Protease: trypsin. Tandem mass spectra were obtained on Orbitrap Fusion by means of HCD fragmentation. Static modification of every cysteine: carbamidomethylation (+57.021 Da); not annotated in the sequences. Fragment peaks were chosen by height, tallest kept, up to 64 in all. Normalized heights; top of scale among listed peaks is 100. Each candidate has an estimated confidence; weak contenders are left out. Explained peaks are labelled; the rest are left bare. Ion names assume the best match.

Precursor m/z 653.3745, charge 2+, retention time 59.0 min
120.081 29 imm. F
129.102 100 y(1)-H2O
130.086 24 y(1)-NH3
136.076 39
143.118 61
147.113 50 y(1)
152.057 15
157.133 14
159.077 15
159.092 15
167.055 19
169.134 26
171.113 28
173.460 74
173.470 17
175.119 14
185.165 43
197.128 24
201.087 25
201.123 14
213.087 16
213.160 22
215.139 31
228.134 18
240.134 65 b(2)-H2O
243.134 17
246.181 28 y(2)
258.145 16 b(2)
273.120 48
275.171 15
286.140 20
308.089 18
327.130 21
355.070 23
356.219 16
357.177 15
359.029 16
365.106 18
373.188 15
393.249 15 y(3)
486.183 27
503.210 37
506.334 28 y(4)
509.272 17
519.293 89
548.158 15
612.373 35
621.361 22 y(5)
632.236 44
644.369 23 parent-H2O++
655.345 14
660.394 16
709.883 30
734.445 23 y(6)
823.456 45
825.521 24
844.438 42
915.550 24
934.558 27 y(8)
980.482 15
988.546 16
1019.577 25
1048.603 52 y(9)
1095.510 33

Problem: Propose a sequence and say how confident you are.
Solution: EKNSLIDLFVK
Estimated probability: 99%

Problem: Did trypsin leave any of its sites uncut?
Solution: Total missed: 1 (after K2).

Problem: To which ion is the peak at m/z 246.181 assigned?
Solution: Ion y(2) is the peak at m/z 246.181: the last 2 residues (VK), charge 1+.

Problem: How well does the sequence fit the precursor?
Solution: The calculated m/z equals 653.3743; accordingly, the error equals +0.3 ppm.